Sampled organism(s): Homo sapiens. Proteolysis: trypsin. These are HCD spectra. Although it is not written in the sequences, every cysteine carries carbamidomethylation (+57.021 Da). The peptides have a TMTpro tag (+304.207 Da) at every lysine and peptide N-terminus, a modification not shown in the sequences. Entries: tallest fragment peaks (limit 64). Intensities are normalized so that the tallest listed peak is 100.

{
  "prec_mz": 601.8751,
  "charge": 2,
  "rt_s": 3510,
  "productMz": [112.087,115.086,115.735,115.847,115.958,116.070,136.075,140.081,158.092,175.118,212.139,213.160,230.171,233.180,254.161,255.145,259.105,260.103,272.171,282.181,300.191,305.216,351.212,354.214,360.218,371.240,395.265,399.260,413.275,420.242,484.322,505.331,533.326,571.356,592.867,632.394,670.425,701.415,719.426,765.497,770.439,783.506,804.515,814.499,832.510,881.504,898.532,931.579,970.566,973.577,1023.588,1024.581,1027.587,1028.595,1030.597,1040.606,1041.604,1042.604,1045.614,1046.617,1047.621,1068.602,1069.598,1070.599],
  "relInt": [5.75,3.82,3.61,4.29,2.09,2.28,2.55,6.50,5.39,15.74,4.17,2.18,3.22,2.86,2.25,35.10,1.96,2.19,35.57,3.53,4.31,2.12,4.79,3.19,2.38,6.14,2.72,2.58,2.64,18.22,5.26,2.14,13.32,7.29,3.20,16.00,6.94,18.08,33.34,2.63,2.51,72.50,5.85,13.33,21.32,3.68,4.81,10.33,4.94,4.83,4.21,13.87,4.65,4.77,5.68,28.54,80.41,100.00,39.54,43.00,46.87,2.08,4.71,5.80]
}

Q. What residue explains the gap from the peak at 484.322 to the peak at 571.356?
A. Gap 87.034: serine (S), residue mass 87.032.

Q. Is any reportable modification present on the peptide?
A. No, none to report.

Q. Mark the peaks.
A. {"175.12": "y1 +R", "272.17": "y2 +P", "371.24": "y3 +V", "484.32": "y4 +L", "571.36": "y5 +S", "670.43": "y6 +V", "783.51": "y7 +I", "420.24": "b1 +D", "533.33": "b2 +I", "632.39": "b3 +V", "719.43": "b4 +S", "832.51": "b5 +L", "931.58": "b6 +V", "158.09": "y1-NH3", "254.16": "y2-H2O", "255.15": "y2-NH3", "354.21": "y3-NH3", "765.50": "y7-H2O", "701.42": "b4-H2O", "814.50": "b5-H2O", "505.33": "a2", "804.52": "a5", "592.87": "prec-H2O(2+)", "213.16": "IV internal", "282.18": "IVS-H2O internal", "300.19": "IVS internal", "399.26": "VSLV internal", "413.28": "IVSL internal", "112.09": "R-NH3 immonium", "305.22": "whole tag"}

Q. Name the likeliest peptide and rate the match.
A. DIVSLVPR (99%)

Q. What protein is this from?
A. Fatty acid CoA ligase Acsl3 (ACSL3, O95573), residues 223 to 230.

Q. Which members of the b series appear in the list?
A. b1, b2, b3, b4, b5 and b6.